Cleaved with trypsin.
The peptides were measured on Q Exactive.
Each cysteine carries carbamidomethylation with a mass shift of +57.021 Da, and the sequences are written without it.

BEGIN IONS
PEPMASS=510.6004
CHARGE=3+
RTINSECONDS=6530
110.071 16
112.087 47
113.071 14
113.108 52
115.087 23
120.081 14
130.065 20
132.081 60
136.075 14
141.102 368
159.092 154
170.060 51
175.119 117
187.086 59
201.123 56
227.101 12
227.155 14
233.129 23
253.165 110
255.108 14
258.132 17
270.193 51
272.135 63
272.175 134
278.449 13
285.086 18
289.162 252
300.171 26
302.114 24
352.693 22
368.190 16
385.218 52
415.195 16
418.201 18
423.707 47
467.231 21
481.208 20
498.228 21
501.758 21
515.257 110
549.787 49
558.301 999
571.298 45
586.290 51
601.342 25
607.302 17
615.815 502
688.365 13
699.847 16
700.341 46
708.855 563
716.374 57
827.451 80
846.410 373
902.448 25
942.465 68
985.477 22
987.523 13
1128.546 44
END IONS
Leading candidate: IWDLRPYAPENR [secure]
Modifications: none
Molecular formula: C70H104N20O19
Calculated mass: 1528.7787 Da
Error: +0.5 ppm
Share of listed intensity explained: 74%
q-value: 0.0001
Neutral mass: 1528.779 Da
Order taken from the database: P6-Y7
Explained peaks: 558.301 [y9++]; 708.855 [y11++]; 615.815 [y10++]; 846.410 [y7]; 289.162 [y2]; 159.092 [immonium W]; 272.175 [a2]; 175.119 [y1]; 515.257 [y4]; 272.135 [y2-NH3]; 385.218 [DLR internal]; 270.193 [LR internal]; 586.290 [y5]; 549.787 [y9-NH3++]; 423.707 [y7++]; 112.087 [immonium R-NH3]; 700.341 [y11-NH3++]; 571.298 [WDLR internal]; 300.171 [b2]; 302.114 [WD internal]; 985.477 [y8-NH3]; 501.758 [y8++]; 498.228 [y4-NH3]; 418.201 [y3]; 258.132 [y4++]; 607.302 [y10-NH3++]; 699.847 [y11-H2O++]; 415.195 [b3]; 136.075 [immonium Y]; 227.101 [PE internal]